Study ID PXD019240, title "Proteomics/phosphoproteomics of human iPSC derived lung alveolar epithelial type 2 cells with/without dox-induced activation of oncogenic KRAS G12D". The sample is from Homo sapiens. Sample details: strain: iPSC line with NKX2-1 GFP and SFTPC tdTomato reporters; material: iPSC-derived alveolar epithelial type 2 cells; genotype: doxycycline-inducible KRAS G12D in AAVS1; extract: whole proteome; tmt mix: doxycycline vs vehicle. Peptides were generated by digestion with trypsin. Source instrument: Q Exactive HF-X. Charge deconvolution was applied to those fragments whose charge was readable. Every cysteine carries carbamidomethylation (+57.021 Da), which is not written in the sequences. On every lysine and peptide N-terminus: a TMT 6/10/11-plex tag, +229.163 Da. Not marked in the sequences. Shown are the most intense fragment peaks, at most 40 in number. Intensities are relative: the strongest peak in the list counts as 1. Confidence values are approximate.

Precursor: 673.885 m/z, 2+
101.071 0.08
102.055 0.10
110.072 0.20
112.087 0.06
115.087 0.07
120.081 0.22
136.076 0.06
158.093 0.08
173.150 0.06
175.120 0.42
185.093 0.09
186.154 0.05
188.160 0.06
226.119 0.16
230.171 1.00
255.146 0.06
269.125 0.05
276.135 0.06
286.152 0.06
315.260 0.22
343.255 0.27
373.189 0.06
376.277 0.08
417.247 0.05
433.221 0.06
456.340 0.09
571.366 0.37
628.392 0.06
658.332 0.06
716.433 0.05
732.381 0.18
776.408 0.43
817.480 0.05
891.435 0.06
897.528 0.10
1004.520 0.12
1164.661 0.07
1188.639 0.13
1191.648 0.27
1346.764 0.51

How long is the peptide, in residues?
Peptide length = 9 residues.

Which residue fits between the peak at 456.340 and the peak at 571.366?
The spacing of 115.026 matches aspartate (D), whose residue mass is 115.027.

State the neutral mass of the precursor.
Neutral mass: 1345.755 Da; formula: (m/z − 1.00728) × 2.

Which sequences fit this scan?
* IIDTPQFQR [0.99]

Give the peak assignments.
101.071	immonium Q
112.087	immonium R-NH3
120.081	immonium F
158.093	y1-NH3
175.120	y1
226.119	int PQ
230.171	tag ion
276.135	int QF
286.152	y2-NH3
315.260	a1
343.255	b1
373.189	int PQF
433.221	y3-NH3
456.340	b2
571.366	b3
658.332	y5-NH3
776.408	y6
891.435	y7
897.528	b6
1004.520	y8
1346.764	prec

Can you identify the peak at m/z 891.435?
m/z 891.435 is assigned as y7, that is, the last 7 residues (DTPQFQR), charge 1+.